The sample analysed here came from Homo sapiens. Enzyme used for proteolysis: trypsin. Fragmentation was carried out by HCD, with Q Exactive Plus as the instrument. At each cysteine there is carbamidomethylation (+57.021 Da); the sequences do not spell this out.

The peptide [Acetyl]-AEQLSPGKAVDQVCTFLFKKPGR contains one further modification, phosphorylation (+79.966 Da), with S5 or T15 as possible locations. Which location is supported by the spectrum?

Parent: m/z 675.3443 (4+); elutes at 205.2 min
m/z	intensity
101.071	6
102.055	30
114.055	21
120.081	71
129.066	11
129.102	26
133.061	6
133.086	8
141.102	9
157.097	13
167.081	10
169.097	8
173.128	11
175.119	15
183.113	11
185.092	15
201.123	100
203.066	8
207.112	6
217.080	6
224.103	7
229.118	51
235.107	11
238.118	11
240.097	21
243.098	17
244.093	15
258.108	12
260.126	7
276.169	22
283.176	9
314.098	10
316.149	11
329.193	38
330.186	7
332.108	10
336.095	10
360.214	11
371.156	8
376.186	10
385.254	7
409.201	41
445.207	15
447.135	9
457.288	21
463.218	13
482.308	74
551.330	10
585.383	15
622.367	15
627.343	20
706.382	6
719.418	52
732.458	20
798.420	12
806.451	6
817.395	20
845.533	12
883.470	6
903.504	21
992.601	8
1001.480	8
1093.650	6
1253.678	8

The modification lies on S5, hence [Acetyl]-AEQLS[Phospho]PGKAVDQVCTFLFKKPGR. Fits S5, not T15: y10++ at 627.343, y13++ at 798.420 and y10+ at 1253.678.

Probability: 99%
Interpreted peaks:
- 101.071: Q immonium
- 102.055: E immonium
- 114.055: b1+
- 120.081: F immonium
- 175.119: y1+
- 243.098: b2+
- 283.176: PGK internal
- 329.193: y3+
- 371.156: b3+
- 457.288: y4+
- 585.383: y5+
- 627.343: y10++
- 798.420: y13++
- 845.533: y7+
- 883.470: y15++
- 992.601: y8+
- 1093.650: y9+
- 1253.678: y10+